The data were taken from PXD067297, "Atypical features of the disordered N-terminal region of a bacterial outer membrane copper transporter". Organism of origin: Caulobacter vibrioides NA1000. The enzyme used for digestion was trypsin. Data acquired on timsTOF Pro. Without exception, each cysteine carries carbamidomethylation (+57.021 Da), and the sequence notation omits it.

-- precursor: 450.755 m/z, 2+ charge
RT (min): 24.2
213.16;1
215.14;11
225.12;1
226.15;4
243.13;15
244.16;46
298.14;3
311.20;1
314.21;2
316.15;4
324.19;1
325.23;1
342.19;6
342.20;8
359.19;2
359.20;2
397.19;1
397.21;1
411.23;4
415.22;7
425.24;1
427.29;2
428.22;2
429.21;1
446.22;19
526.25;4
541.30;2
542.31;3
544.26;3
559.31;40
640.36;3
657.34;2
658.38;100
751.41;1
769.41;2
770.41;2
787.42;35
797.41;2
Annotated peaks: {"y2": 244.16, "y3": 359.20, "y4": 446.22, "y5": 559.31, "y6": 658.38, "y7": 787.42, "b2": 243.13, "b3": 342.20, "b5": 542.31, "b6": 657.34, "y2-H2O": 226.15, "y4-H2O": 428.22, "y5-H2O": 541.30, "y6-H2O": 640.36, "y7-H2O": 769.41, "b2-H2O": 225.12, "b3-H2O": 324.19, "a2": 215.14, "a3": 314.21, "int(LSD)": 316.15, "int(VLSD)": 415.22}
Top hit: LEVLSDPK
Confidence in the match: 99%
PTMs: none; Elemental formula: C40H69N9O14; Calculated monoisotopic mass: 899.4964 Da; Bonds covered: 6 of 7; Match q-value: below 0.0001; Protein: Thiazole synthase (thiG, B8GWN0); Neutral mass: 899.495 Da